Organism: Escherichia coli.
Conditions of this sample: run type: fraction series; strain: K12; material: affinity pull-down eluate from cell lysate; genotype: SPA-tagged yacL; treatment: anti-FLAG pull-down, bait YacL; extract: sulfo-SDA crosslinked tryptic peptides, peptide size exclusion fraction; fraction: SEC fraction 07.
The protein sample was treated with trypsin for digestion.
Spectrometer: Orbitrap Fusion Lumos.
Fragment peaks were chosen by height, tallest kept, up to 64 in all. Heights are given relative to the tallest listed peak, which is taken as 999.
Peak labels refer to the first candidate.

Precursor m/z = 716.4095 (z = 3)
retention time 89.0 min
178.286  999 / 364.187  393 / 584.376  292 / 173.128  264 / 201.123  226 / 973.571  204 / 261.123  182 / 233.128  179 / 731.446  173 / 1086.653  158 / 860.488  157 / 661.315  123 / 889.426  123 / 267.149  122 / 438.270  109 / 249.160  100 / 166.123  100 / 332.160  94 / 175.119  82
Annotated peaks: 584.38 y5 | 731.45 y6 +F | 860.49 y7 +E | 973.57 y8 +L | 1086.65 y9 +L | 201.12 b2 +SL | 364.19 b3 +Y | 173.13 a2 | 233.13 internal PY-CO | 261.12 internal PY | 332.16 internal PYA | 438.27 internal PLLN
Potential peptides:
1. SLYIPYAGPVLLEFPLLNK (90%)
Molecular formula: C106H163N21O26; Theoretical neutral mass: 2146.2078 Da; Mass error: -0.5 ppm; Intensity explained: 60%; Bond coverage: 7 of 18; From protein: NAD-dependent malic enzyme (maeA, Q8XAS9); Location: 10-28; Observed mass: 2146.207 Da; Order not shown by the fragments: S1-L2, I4-V10, P15-K19